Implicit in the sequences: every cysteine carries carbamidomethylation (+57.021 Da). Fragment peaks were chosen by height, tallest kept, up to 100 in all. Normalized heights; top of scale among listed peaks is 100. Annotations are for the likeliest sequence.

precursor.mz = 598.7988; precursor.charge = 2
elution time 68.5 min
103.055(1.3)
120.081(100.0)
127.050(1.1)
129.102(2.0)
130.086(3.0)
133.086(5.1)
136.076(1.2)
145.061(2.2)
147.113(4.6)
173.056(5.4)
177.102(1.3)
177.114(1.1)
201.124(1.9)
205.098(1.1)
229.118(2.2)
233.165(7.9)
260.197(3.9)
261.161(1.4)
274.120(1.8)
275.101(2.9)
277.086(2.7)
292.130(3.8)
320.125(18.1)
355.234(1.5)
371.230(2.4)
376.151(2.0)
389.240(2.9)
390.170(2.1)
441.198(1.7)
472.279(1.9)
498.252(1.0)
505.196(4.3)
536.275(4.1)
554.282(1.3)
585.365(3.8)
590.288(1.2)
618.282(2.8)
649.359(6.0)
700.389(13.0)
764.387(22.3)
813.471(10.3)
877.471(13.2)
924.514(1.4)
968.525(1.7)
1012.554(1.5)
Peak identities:
immonium F 120.081
y1-18 129.102
y1-17 130.086
a2 145.061
y1 147.113
b2 173.056
GF-28 internal 177.102
ID-28 internal 201.124
GF internal 205.098
ID internal 229.118
FI-28 internal 233.165
y2 260.197
FI internal 261.161
M(+15.99)E internal 277.086
a3 292.130
b3 320.125
y3-18 371.230
y3 389.240
LM(+15.99)E internal 390.170
y4-64 472.279
DLM(+15.99)E internal 505.196
y4 536.275
y5-64 585.365
prec-17^2 590.288
y5 649.359
y6-64 700.389
y6 764.387
y7-64 813.471
y7 877.471
First choice: DGFIDLM(+15.99)ELK (confidence 0.99)
Modifications: oxidation on M7; Error: +3.0 ppm; Explained intensity: 89%; Cleavages seen: 8 of 9; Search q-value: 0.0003; Measured neutral mass: 1195.583 Da

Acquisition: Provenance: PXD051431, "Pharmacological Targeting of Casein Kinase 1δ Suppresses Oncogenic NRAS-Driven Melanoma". Sample from Homo sapiens. Experimental condition: strain: SK-MEL-103; material: cells; treatment: bait: empty vector (FLAG-S); extract: tandem affinity purification (anti-FLAG then S-protein). Digestion was done with trypsin. Fragmentation: HCD; instrument: Q Exactive.